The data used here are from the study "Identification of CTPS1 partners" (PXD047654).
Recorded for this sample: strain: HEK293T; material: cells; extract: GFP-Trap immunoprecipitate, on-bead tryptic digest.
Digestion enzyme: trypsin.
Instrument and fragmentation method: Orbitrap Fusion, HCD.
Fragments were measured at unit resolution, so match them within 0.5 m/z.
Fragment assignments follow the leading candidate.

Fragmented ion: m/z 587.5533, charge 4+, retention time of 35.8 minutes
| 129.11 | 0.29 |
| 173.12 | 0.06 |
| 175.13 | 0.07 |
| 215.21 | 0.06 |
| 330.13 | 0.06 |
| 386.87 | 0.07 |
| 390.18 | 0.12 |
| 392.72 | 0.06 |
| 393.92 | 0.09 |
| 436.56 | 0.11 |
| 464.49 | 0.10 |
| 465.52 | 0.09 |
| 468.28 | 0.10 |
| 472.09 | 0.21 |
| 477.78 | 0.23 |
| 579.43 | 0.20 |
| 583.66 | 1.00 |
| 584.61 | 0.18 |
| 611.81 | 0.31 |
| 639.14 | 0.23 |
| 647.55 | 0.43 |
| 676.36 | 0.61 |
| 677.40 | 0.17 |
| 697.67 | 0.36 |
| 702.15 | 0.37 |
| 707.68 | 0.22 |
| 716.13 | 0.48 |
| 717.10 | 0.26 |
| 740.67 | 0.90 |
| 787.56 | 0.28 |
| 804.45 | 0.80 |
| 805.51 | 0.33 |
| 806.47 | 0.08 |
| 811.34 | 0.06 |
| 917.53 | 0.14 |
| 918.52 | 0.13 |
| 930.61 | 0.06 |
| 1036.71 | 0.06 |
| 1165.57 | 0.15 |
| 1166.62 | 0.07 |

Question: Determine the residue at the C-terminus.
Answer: R = arginine.

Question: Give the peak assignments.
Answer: 175.13 [y1] | 390.18 [y3] | 477.78 [b11^3] | 611.81 [y15^3] | 647.55 [b10^2] | 676.36 [y6] | 677.40 [y6 iso1] | 697.67 [y17^3] | 716.13 [b11^2] | 740.67 [y18^3] | 804.45 [y7] | 805.51 [y7 iso1] | 917.53 [y8] | 1036.71 [y17-H2O^2] | 1165.57 [b9] | 1166.62 [b9 iso1]

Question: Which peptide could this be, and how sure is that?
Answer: KEQEFRSIFQHIQSAQSQR
Posterior probability: 0.99

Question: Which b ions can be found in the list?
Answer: b9, b10 and b11.

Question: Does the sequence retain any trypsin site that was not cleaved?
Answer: 2 missed: after K1 and R6.

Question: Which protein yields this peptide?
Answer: Thyroid hormone receptor-associated protein 3 (THRAP3, Q9Y2W1), residues 603 to 621.